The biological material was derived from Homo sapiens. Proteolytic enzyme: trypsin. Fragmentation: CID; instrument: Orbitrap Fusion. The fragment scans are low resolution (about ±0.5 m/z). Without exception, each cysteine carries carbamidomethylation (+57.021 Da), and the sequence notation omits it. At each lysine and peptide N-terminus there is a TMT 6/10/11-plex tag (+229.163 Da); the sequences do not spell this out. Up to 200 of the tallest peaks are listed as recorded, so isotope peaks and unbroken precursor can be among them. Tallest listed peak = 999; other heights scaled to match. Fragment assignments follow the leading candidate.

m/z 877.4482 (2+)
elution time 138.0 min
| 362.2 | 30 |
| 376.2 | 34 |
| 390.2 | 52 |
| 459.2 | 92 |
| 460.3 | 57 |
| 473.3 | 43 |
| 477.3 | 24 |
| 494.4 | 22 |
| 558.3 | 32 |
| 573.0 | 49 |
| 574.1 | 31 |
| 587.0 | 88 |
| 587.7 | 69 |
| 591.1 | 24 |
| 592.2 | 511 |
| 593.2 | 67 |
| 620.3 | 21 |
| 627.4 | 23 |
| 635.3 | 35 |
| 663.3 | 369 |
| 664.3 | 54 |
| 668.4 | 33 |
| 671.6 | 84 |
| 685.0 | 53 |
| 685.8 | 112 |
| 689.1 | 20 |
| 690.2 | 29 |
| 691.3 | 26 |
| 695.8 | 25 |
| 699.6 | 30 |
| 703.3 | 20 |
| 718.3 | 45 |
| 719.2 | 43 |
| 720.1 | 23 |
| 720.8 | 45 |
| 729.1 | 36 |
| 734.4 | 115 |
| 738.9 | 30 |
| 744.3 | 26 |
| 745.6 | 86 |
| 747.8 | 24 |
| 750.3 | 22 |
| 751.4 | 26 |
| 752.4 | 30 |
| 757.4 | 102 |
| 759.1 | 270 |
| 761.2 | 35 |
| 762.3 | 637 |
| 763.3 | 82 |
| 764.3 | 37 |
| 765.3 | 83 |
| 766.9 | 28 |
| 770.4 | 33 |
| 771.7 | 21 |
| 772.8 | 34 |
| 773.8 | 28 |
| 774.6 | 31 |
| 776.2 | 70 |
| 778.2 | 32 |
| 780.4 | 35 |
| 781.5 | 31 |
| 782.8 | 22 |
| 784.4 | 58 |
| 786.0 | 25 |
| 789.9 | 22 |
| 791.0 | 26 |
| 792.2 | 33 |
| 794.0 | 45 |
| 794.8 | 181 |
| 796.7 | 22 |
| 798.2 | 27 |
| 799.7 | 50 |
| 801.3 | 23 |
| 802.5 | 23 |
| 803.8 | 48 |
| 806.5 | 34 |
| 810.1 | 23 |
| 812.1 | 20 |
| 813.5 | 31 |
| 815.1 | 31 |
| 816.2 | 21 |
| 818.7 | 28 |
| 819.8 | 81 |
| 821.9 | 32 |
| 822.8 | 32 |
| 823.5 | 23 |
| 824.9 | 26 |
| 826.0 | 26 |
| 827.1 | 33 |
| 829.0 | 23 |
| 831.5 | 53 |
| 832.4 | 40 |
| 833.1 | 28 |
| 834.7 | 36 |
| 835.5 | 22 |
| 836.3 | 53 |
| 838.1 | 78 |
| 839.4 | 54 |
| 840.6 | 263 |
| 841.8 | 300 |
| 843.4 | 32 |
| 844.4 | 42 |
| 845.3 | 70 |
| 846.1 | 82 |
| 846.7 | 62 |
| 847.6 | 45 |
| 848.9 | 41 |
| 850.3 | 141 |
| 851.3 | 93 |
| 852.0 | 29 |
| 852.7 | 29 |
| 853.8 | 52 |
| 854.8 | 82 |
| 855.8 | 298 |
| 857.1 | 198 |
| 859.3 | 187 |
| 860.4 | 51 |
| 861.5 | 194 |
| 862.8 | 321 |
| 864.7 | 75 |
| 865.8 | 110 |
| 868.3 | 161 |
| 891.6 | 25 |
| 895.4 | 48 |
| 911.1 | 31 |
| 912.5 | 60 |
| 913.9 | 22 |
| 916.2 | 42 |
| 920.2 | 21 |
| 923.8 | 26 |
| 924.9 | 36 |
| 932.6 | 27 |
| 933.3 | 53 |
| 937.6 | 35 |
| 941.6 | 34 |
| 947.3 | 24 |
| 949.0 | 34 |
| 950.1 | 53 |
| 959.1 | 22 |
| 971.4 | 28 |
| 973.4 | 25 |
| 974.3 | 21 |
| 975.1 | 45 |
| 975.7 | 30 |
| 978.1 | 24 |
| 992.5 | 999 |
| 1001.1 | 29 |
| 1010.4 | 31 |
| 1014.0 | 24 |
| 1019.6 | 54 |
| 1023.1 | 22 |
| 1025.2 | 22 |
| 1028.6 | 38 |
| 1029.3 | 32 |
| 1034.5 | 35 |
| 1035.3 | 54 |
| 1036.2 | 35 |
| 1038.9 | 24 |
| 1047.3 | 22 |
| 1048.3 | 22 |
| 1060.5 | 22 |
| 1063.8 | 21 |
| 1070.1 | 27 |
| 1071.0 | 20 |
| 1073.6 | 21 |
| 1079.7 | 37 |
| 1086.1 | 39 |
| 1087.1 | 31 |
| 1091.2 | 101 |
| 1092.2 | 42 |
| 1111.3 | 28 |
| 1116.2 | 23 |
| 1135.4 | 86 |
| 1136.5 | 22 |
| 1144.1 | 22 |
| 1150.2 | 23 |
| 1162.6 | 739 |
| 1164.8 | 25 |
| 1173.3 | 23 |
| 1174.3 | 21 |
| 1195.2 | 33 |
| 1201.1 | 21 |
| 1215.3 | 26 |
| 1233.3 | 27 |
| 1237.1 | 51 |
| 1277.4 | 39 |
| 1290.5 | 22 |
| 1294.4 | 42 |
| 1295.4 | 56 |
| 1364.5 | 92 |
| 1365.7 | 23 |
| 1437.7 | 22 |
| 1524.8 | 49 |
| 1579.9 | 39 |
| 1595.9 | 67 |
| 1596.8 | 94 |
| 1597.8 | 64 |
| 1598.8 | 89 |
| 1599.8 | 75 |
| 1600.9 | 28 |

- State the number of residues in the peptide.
  15 residues.

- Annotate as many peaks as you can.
  895.4	y9
992.5	y10
1162.6	y12
1364.5	y14
390.2	b1
592.2	b3
663.3	b4
762.3	b5
859.3	b6
973.4	b8
1437.7	b12
459.2	b2-H2O
744.3	b5-H2O
734.4	a5
868.3	parent-H2O 2+
593.2	b3 iso1
664.3	b4 iso1
763.3	b5 iso1
860.4	b6 iso1
1365.7	y14 iso1

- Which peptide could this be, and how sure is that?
  CSDAVPGGLFGFAAR
Conf.: 99%

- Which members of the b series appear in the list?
  b1, b3, b4, b5, b6, b8 and b12.

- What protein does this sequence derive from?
  Gem-associated protein 5 (GEMIN5, Q8TEQ6), residues 19 to 33.

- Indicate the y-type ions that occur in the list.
  y9, y10, y12 and y14.